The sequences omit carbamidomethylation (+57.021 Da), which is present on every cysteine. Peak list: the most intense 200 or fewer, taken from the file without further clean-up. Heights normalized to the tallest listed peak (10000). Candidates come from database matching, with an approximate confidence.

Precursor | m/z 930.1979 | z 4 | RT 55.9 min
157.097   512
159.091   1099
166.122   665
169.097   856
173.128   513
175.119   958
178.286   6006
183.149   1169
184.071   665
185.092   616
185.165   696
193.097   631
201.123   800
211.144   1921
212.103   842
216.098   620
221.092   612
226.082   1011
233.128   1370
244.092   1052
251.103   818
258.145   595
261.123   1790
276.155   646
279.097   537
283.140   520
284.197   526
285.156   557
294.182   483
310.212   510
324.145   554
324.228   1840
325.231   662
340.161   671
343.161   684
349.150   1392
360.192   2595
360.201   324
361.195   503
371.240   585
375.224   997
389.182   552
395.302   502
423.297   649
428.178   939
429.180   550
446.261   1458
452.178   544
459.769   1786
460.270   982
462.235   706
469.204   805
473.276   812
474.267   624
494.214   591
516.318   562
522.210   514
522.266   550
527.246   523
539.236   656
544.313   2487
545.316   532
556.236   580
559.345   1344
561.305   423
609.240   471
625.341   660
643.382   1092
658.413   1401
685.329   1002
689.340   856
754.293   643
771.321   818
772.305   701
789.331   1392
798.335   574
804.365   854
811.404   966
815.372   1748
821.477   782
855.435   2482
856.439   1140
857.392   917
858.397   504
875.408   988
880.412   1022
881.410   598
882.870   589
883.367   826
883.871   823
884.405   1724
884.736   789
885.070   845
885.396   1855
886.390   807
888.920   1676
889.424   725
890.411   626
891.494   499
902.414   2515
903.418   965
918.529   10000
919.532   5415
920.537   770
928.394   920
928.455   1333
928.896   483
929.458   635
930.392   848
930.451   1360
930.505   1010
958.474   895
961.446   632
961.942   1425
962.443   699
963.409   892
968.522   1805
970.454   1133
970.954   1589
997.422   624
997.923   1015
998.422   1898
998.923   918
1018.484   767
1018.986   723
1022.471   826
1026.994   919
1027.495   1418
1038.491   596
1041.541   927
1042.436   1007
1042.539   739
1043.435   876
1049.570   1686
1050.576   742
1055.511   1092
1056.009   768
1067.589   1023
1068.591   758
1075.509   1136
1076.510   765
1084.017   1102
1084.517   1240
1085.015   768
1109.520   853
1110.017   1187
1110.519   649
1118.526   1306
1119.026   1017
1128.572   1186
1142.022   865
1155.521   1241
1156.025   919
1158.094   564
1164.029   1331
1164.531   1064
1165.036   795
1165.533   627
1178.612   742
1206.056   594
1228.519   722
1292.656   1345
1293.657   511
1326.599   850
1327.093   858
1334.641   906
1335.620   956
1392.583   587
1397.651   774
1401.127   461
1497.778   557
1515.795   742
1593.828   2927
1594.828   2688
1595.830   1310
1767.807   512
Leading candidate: QSWHSYIPYTDRIEYLGGCVNEMPYVLAVEK (99%)
Modifications: only the fixed ones | Precursor mass error: -0.5 ppm | Explained intensity: 44% | Bonds covered: 20 of 30 | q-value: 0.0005
Annotated peaks: 276.155 is y(2); 375.224 is y(3); 446.261 is y(4); 559.345 is y(5); 658.413 is y(6); 821.477 is y(7); 918.529 is y(8); 459.769 is y(8)^2; 1049.570 is y(9); 1178.612 is y(10); 1292.656 is y(11); 216.098 is b(2); 539.236 is b(4); 789.331 is b(6); 902.414 is b(7); 888.920 is b(14)^2; 970.454 is b(15)^2; 1026.994 is b(16)^2; 1055.511 is b(17)^2; 1084.017 is b(18)^2; 1164.029 is b(19)^2; 890.411 is b(22)^3; 258.145 is y(2)-H2O; 522.210 is b(4)-NH3; 609.240 is b(5)-NH3; 771.321 is b(6)-H2O; 772.305 is b(6)-NH3; 884.405 is b(7)-H2O; 885.396 is b(7)-NH3; 880.412 is b(14)-NH3^2; 961.446 is b(15)-H2O^2; 961.942 is b(15)-NH3^2; 1018.484 is b(16)-NH3^2; 1075.509 is b(18)-NH3^2; 1155.521 is b(19)-NH3^2; 1326.599 is b(22)-NH3^2; 284.197 is int. VLA; 343.161 is int. VNE; 360.192 is int. PYV; 473.276 is int. PYVL; 544.313 is int. PYVLA; 643.382 is int. PYVLAV; 159.091 is imm(W); 361.195 is int. PYV iso1; 460.270 is y(8)^2 iso1; 545.316 is int. PYVLA iso1; 889.424 is b(14)^2 iso1; 903.418 is b(7) iso1; 919.532 is y(8) iso1; 920.537 is y(8) iso2; 962.443 is b(15)-NH3^2 iso1; 970.954 is b(15)^2 iso1; 1018.986 is b(16)-NH3^2 iso1; 1027.495 is b(16)^2 iso1; 1050.576 is y(9) iso1; 1056.009 is b(17)^2 iso1; 1084.517 is b(18)^2 iso1; 1085.015 is b(18)^2 iso2; 1156.025 is b(19)-NH3^2 iso1; 1164.531 is b(19)^2 iso1; 1165.036 is b(19)^2 iso2; 1165.533 is b(19)^2 iso3; 1293.657 is y(11) iso1; 1327.093 is b(22)-NH3^2 iso1

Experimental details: The sample comes from Escherichia coli. Sample details: run type: fraction series; strain: K12; material: affinity pull-down eluate from cell lysate; genotype: SPA-tagged yacL; treatment: anti-FLAG pull-down, bait YacL; extract: sulfo-SDA crosslinked tryptic peptides, peptide size exclusion fraction; fraction: SEC fraction 06. Enzymatic digestion was performed using trypsin. What were the spectra measured on? Orbitrap Fusion Lumos.